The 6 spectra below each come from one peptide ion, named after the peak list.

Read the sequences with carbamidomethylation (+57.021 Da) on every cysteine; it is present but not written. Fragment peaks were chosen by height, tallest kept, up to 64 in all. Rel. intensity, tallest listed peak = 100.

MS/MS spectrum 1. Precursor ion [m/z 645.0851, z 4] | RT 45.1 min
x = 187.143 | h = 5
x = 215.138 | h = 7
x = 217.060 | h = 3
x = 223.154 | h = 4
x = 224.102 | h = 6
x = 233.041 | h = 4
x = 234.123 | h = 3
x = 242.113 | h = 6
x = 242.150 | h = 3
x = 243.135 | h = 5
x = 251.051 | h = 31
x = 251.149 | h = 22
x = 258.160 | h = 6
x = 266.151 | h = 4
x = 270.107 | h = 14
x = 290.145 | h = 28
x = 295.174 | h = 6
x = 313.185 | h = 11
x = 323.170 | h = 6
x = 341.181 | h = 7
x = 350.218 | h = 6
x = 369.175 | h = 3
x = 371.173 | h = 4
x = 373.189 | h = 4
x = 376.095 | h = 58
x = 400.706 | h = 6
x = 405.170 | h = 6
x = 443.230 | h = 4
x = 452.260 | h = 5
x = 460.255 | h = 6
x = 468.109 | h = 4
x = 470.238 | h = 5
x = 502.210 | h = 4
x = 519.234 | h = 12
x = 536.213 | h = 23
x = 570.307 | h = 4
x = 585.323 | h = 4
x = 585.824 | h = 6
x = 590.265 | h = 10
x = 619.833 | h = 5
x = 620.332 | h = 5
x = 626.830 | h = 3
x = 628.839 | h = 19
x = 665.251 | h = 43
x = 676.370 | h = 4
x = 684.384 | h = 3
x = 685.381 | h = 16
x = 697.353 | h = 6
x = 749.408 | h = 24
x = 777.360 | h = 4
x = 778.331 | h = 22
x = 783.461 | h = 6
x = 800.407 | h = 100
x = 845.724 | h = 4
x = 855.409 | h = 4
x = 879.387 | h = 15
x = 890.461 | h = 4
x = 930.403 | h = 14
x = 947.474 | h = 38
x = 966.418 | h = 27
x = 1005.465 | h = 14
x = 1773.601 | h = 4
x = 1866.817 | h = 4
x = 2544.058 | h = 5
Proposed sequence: LHVSHKVPGDVSLQLSTLEMDDR selected as M+1, 90%
Elemental formula: C110H182N32O37S
Protein's organism: Homo sapiens
Fragment matches: 290.145 = y2 +DR | 405.170 = y3 +D | 536.213 = y4 +M | 665.251 = y5 +E | 778.331 = y6 +L | 879.387 = y7 +T | 966.418 = y8 +S | 251.149 = b2 +LH | 350.218 = b3 +V | 585.323 = b11 2+ | 628.839 = b12 2+ +S | 685.381 = b13 2+ +L | 749.408 = b14 2+ +Q | 684.384 = b6-H2O | 783.461 = b7-H2O | 619.833 = b12-H2O 2+ | 620.332 = b12-NH3 2+ | 676.370 = b13-H2O 2+ | 223.154 = a2 | 270.107 = internal-PGD | 369.175 = internal-VPGD | 452.260 = internal-VSHK | 585.824 = b11 2+ iso1

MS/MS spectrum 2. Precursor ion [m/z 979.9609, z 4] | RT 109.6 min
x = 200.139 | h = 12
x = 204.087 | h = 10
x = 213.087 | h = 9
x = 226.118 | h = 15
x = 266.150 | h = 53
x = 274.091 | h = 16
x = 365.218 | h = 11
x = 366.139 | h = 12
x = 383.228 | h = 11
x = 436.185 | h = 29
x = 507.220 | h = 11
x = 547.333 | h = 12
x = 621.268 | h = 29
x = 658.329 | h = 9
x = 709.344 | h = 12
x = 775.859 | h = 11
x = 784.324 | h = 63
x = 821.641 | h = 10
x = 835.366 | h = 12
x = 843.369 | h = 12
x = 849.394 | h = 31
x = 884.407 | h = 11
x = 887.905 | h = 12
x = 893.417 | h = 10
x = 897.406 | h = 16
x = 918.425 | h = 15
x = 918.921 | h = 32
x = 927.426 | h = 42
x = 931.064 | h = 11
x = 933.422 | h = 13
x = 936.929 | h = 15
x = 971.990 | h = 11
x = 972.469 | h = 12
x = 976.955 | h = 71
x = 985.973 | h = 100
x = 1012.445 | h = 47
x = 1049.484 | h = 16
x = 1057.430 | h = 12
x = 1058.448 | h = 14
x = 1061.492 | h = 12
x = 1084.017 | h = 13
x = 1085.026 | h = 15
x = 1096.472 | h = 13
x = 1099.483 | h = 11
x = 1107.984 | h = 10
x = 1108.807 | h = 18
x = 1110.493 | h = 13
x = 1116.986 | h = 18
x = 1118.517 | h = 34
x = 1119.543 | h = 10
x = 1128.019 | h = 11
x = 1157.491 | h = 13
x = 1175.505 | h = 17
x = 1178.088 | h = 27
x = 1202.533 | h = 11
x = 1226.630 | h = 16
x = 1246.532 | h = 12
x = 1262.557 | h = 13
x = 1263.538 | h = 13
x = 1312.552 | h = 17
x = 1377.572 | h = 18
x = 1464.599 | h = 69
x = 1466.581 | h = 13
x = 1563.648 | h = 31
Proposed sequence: DHEKDAFEHIVTQFSSVPVSVVSDSYDIYNACEK selected as M+1, 90%
Elemental formula: C172H255N43O60S
Protein's organism: Homo sapiens
Fragment matches: 436.185 = y3 +CEK | 507.220 = y4 +A | 621.268 = y5 +N | 784.324 = y6 +Y | 897.406 = y7 +I | 1012.445 = y8 +D | 1175.505 = y9 +Y | 1262.557 = y10 +S | 1377.572 = y11 +D | 1464.599 = y12 +S | 1563.648 = y13 +V | 843.369 = b7 | 775.859 = b13 2+ | 849.394 = b14 2+ +F | 985.973 = b17 2+ +SSV | 1084.017 = b19 2+ +PV | 1226.630 = b22 2+ +SVV | 1157.491 = y9-H2O | 884.407 = b15-NH3 2+ | 927.426 = b16-H2O 2+ | 976.955 = b17-H2O 2+ | 1118.517 = b20-H2O 2+ | 383.228 = internal-SVPV

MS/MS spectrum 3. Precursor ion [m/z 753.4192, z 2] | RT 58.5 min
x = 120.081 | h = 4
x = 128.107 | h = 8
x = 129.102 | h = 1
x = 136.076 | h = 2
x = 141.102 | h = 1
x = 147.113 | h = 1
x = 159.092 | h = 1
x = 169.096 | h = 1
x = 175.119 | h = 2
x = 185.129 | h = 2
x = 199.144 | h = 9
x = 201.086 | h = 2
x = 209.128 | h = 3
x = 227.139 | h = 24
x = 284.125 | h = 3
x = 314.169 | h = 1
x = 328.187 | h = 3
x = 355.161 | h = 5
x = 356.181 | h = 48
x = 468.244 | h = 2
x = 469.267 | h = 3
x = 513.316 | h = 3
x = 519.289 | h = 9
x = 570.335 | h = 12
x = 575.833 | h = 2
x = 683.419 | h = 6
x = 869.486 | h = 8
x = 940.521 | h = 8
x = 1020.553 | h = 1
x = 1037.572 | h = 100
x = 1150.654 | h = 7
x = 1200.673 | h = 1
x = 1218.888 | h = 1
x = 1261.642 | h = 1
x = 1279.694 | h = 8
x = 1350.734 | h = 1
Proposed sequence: [+42.0106]-LAELPADALGPLQR, 99%
Elemental formula: C67H112N18O21
Protein's organism: Homo sapiens
Fragment matches: 175.119 = y1 +R | 513.316 = y4 +PLQ | 570.335 = y5 +G | 683.419 = y6 +L | 869.486 = y8 +DA | 940.521 = y9 +A | 1037.572 = y10 +P | 519.289 = y10 2+ | 1150.654 = y11 +L | 575.833 = y11 2+ | 1279.694 = y12 +E | 1350.734 = y13 +A | 227.139 = b2 +[+42.0106]-LA | 356.181 = b3 +E | 469.267 = b4 +L | 1020.553 = y10-NH3 | 209.128 = b2-H2O | 128.107 = a1 | 199.144 = a2 | 328.187 = a3 | 141.102 = internal-PA-CO | 169.096 = internal-PA | 185.129 = internal-AL | 201.086 = internal-AE | 284.125 = internal-PAD | 314.169 = internal-AEL | 355.161 = internal-PADA | 468.244 = internal-PADAL

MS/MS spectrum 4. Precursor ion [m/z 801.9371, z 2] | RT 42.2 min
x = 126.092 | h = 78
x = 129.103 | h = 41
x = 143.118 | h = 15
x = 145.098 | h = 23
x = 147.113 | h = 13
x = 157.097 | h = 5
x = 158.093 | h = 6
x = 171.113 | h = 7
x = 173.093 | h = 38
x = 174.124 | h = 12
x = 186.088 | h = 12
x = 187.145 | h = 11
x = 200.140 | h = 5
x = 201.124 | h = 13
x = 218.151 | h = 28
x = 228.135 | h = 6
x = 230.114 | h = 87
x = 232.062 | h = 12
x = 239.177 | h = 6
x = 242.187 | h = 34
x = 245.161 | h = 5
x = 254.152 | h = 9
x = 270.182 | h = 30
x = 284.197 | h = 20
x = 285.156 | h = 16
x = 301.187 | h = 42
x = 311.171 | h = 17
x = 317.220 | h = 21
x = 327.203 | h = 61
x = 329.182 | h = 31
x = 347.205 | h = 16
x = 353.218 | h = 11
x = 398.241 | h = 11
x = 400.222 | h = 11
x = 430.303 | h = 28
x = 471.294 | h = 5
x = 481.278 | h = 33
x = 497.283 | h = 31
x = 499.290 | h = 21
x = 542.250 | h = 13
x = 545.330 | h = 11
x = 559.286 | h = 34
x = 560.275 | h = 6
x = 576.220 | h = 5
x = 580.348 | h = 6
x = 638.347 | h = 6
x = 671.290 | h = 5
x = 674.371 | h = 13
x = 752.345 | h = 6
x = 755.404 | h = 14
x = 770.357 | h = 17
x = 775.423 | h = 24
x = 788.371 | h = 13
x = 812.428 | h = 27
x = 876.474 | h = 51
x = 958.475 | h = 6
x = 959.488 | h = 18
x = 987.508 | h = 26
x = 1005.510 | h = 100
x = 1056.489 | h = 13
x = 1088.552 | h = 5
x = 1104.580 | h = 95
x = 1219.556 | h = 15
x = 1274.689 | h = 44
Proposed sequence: TAGVK[+42.0106]VETTEDLVAK, 99%
Elemental formula: C69H119N17O26
Protein's organism: Homo sapiens
Fragment matches: 147.113 = y1 +K | 218.151 = y2 +A | 317.220 = y3 +V | 430.303 = y4 +L | 545.330 = y5 +D | 674.371 = y6 +E | 775.423 = y7 +T | 876.474 = y8 +T | 1005.510 = y9 +E | 1104.580 = y10 +V | 1274.689 = y11 +K[+42.0106] | 173.093 = b2 +TA | 230.114 = b3 +G | 329.182 = b4 +V | 499.290 = b5 +K[+42.0106] | 129.103 = y1-H2O | 200.140 = y2-H2O | 201.124 = y2-NH3 | 987.508 = y9-H2O | 311.171 = b4-H2O | 481.278 = b5-H2O | 580.348 = b6-H2O | 145.098 = a2 | 301.187 = a4 | 471.294 = a5 | 157.097 = internal-GV | 171.113 = internal-VA | 228.135 = internal-AGV | 242.187 = internal-VK[+42.0106]-CO | 270.182 = internal-VK[+42.0106] | 284.197 = internal-LVA | 327.203 = internal-GVK[+42.0106] | 398.241 = internal-AGVK[+42.0106] | 126.092 = immonium K(ac)-NH3 | 143.118 = immonium K(ac)

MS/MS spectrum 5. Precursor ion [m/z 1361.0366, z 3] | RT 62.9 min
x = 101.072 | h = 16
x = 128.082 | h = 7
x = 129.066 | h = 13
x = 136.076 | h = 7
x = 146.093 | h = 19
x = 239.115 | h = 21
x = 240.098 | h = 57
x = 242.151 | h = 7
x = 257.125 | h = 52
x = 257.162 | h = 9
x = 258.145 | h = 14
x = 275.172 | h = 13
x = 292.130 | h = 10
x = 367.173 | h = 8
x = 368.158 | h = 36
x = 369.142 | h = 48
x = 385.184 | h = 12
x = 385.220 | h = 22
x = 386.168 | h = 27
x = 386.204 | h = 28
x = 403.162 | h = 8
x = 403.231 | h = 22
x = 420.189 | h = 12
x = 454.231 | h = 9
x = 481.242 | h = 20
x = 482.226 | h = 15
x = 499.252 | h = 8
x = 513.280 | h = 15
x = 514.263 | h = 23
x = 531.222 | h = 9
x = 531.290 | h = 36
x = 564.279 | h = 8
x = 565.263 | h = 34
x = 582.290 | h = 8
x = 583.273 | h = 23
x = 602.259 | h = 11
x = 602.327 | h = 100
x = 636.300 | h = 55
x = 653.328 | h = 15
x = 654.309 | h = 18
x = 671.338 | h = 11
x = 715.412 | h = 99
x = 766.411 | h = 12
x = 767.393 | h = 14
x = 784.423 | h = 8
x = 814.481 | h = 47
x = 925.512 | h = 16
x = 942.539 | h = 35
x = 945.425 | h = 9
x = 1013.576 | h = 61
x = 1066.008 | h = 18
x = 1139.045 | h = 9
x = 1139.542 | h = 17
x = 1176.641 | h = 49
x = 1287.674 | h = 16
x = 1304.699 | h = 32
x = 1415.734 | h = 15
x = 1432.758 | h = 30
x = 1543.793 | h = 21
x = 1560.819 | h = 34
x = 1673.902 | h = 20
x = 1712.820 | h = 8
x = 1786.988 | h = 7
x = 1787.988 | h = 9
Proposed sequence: QQELTALYQM[+15.9949]QHLQYQQFLIQQQYAQVLAQQQK, 99%
Elemental formula: C182H282N50O55S
Protein's organism: Homo sapiens
Fragment matches: 275.172 = y2 +QK | 403.231 = y3 +Q | 531.290 = y4 +Q | 602.327 = y5 +A | 715.412 = y6 +L | 814.481 = y7 +V | 942.539 = y8 +Q | 1013.576 = y9 +A | 1176.641 = y10 +Y | 1304.699 = y11 +Q | 1432.758 = y12 +Q | 1560.819 = y13 +Q | 1673.902 = y14 +I | 1786.988 = y15 +L | 257.125 = b2 +QQ | 386.168 = b3 +E | 499.252 = b4 +L | 671.338 = b6 +TA | 784.423 = b7 +L | 257.162 = y2-H2O | 258.145 = y2-NH3 | 385.220 = y3-H2O | 386.204 = y3-NH3 | 513.280 = y4-H2O | 514.263 = y4-NH3 | 925.512 = y8-NH3 | 1287.674 = y11-NH3 | 1415.734 = y12-NH3 | 1543.793 = y13-NH3 | 239.115 = b2-H2O | 240.098 = b2-NH3 | 368.158 = b3-H2O | 369.142 = b3-NH3 | 481.242 = b4-H2O | 482.226 = b4-NH3 | 582.290 = b5-H2O | 583.273 = b5-NH3 | 653.328 = b6-H2O | 654.309 = b6-NH3 | 766.411 = b7-H2O | 767.393 = b7-NH3 | 1066.008 = b17-NH3 2+ | 1139.045 = b18-H2O 2+ | 1139.542 = b18-NH3 2+ | 101.072 = a1 | 242.151 = internal-LQ | 292.130 = internal-YQ | 385.184 = internal-QQQ | 420.189 = internal-QYQ | 136.076 = immonium Y | 1787.988 = y15 iso1

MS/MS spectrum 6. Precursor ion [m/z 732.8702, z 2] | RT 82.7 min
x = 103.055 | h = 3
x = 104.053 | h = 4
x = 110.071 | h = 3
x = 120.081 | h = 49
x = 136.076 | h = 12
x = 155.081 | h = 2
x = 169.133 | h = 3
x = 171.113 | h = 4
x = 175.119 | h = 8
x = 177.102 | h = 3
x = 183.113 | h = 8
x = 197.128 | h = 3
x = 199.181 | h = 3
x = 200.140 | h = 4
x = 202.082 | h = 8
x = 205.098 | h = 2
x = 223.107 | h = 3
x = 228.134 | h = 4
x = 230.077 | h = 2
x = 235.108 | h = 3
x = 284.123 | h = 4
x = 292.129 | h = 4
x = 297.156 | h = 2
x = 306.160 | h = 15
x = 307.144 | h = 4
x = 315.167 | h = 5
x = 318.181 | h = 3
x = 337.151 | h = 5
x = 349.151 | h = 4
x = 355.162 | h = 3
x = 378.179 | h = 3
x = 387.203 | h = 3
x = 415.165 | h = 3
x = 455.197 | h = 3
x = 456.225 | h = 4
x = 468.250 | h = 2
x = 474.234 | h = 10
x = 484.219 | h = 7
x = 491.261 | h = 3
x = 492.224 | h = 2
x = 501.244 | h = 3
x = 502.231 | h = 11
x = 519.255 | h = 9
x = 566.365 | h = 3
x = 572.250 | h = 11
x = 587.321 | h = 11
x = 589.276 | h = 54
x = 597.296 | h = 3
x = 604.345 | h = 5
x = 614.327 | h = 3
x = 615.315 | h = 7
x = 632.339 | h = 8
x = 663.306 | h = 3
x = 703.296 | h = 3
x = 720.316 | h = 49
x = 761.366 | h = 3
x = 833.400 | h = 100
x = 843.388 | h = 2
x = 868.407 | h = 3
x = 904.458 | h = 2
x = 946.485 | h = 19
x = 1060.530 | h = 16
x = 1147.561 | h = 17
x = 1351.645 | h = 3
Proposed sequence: LGFSNIIMPGEMR, 99%
Elemental formula: C64H105N17O18S2
Protein's organism: Homo sapiens
Fragment matches: 175.119 = y1 +R | 306.160 = y2 +M | 492.224 = y4 +GE | 589.276 = y5 +P | 720.316 = y6 +M | 833.400 = y7 +I | 946.485 = y8 +I | 1060.530 = y9 +N | 1147.561 = y10 +S | 1351.645 = y12 +GF | 171.113 = b2 +LG | 318.181 = b3 +F | 519.255 = b5 +SN | 632.339 = b6 +I | 572.250 = y5-NH3 | 703.296 = y6-NH3 | 387.203 = b4-H2O | 501.244 = b5-H2O | 502.231 = b5-NH3 | 614.327 = b6-H2O | 615.315 = b6-NH3 | 491.261 = a5 | 604.345 = a6 | 155.081 = internal-PG | 177.102 = internal-GF-CO | 200.140 = internal-NI-CO | 202.082 = internal-SN | 205.098 = internal-GF | 228.134 = internal-NI | 235.108 = internal-FS | 284.123 = internal-PGE | 292.129 = internal-GFS | 297.156 = internal-SNI-H2O | 315.167 = internal-SNI | 349.151 = internal-FSN | 415.165 = internal-MPGE | 104.053 = immonium M | 120.081 = immonium F

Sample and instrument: The sample comes from Homo sapiens. Proteins were digested with trypsin. The method of fragmentation was HCD.